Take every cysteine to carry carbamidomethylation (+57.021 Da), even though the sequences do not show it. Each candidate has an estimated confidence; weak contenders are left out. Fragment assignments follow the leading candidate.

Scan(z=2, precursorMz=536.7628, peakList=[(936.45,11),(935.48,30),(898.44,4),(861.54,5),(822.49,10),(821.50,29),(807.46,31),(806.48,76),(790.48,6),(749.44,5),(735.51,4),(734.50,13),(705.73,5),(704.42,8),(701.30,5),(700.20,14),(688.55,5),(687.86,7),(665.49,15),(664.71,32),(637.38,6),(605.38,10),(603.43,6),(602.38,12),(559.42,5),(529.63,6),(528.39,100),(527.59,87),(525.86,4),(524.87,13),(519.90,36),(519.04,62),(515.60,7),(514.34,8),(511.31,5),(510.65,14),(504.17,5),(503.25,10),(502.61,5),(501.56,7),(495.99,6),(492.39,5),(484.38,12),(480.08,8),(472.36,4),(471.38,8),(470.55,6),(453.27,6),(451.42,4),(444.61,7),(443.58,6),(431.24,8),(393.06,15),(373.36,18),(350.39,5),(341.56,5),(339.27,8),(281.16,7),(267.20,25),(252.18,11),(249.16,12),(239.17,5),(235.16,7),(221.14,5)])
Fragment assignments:
- 373.36: y3 +VVR
- 602.38: y5 +ND
- 749.44: y6 +F
- 806.48: y7 +G
- 935.48: y8 +E
- 267.20: b2 +HE
- 700.20: b6
- 898.44: b8 +VV
- 249.16: b2-H2O
- 453.27: b4-H2O
- 239.17: a2
- 527.59: precursor-H2O²⁺
- 603.43: y5+i
- 701.30: b6+i
- 807.46: y7+i
- 936.45: y8+i
Shortlist:
1. HEGFNDVVR [0.99]
Mods: none | Calculated monoisotopic mass: 1071.5098 Da | Precursor mass error: +1.2 ppm | Share of listed intensity explained: 37% | Stretches of unproven order: N5-D6

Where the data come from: Organism(s): Magallana gigas. Recorded for this sample: material: gill mitochondria; extract: phosphoprotein-enriched mitochondrial proteins. Proteins were proteolysed with trypsin. Fragment masses are of low resolution, good to about 0.5 m/z.